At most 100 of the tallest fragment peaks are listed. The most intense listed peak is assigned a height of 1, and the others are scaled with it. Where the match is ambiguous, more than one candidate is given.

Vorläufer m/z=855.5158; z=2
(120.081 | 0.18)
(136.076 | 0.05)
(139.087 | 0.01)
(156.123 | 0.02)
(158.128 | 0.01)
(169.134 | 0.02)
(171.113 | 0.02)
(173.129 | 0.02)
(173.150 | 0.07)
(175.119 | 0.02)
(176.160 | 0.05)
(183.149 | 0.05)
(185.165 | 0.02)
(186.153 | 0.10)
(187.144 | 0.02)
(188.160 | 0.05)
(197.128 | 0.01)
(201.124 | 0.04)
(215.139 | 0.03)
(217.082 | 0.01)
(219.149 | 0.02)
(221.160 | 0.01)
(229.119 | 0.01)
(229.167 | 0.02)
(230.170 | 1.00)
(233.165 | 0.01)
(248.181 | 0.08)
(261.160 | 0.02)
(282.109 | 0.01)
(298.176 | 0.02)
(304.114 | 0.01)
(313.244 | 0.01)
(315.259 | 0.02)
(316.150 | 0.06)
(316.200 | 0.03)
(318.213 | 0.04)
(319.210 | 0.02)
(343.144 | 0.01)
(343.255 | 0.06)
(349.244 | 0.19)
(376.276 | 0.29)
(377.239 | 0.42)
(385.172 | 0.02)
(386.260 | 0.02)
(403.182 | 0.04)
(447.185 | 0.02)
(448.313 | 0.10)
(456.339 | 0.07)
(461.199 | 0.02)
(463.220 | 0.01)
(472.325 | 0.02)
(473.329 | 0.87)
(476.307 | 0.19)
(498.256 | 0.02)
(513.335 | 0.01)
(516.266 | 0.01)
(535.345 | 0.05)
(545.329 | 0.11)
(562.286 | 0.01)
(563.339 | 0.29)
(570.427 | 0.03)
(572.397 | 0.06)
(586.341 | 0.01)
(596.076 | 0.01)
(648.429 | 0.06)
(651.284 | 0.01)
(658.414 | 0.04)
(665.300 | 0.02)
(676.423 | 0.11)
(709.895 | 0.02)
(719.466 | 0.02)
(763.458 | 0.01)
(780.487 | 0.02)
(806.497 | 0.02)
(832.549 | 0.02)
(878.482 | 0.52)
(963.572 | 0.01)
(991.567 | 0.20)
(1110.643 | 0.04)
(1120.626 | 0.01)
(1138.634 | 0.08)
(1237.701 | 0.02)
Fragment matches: 376.276 [y1]; 473.329 [y2]; 572.397 [y3]; 719.466 [y4]; 832.549 [y5]; 377.239 [b1]; 476.307 [b2]; 563.339 [b3]; 676.423 [b4]; 763.458 [b5]; 878.482 [b6]; 991.567 [b7]; 1138.634 [b8]; 1237.701 [b9]; 545.329 [b3-18]; 658.414 [b4-18]; 1120.626 [b8-18]; 349.244 [a1]; 448.313 [a2]; 535.345 [a3]; 648.429 [a4]; 963.572 [a7]; 1110.643 [a8]; 169.134 [int VP-28]; 173.129 [int SI-28]; 197.128 [int VP]; 201.124 [int SI]; 229.119 [int DL]; 233.165 [int LF-28]; 261.160 [int LF]; 316.150 [int ISD]; 403.182 [int SISD]; 463.220 [int SDLF]; 120.081 [imm F]; 230.170 [whole tag]
Leading candidate: (tmt)-FVSISDLFVPK(tmt) (near certain, 99%)
PTMs: a TMT 6/10/11-plex tag on the N-terminus and a TMT 6/10/11-plex tag on K11
Monoisotopic mass: 1709.0169 Da
Error: +0.1 ppm
Protein match: Rab GDP dissociation inhibitor beta (Gdi2, Q61598)
Protein positions: 380-390
Neutral mass: 1709.017 Da
Residues the ladder does not order: none

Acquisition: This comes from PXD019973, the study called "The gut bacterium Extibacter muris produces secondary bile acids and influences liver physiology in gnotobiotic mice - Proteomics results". The sample was prepared from Mus musculus. The sample: material: liver. Proteins were cut into peptides with trypsin. The instrument was Q Exactive HF.